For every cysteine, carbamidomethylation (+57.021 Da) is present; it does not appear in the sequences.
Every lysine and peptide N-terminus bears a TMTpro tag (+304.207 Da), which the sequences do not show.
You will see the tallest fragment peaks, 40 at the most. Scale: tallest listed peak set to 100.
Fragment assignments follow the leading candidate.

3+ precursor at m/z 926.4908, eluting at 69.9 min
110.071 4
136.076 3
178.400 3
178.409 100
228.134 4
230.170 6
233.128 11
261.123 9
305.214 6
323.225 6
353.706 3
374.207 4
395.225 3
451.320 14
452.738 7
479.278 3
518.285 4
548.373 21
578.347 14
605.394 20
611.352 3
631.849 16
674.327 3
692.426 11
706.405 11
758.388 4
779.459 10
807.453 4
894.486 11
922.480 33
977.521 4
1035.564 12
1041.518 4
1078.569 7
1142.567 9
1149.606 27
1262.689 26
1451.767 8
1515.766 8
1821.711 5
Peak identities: 451.32 is y1+ | 548.37 is y2+ | 605.39 is y3+ | 692.43 is y4+ | 779.46 is y5+ | 894.49 is y6+ | 1041.52 is y7+ | 1142.57 is y8+ | 1515.77 is y11+ | 758.39 is y11++ | 479.28 is b2+ | 578.35 is b3+ | 706.41 is b4+ | 807.45 is b5+ | 922.48 is b6+ | 1035.56 is b7+ | 1149.61 is b8+ | 1262.69 is b9+ | 977.52 is y7-CH4SO+ | 1078.57 is y8-CH4SO+ | 1451.77 is y11-CH4SO+ | 228.13 is int. VQ | 233.13 is int. PY-CO | 261.12 is int. PY | 374.21 is int. LPY | 136.08 is Imm-Y | 305.21 is intact tag
Match: SSVQTDINLPYLTM(ox)DSSGPK (99%)
Elemental formula: C108[13C]14H199N25[15N]4O41S | Calculated monoisotopic mass: 2776.4450 Da | Bond coverage: 16 of 19 | From protein: Stress-70 protein, mitochondrial (HSPA9, P38646) | Protein's organism: Homo sapiens | Observed mass: 2776.451 Da | Termini: one end was not made by the enzyme | Order taken from the database: S1-S2, P10-L12

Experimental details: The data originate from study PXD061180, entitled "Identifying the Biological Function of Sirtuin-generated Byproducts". The sample was prepared from Homo sapiens. Recorded for this sample: strain: HCT116; material: cell lysate; extract: soluble fraction after 48-58 °C heat gradient; multiplexed treatments: water control, O-acetyl-ADP-ribose, ADP-ribose, nicotinamide, NAD, AMP (1 mM each). Protease: trypsin. Instrument: Orbitrap Fusion Lumos (fragmentation by HCD).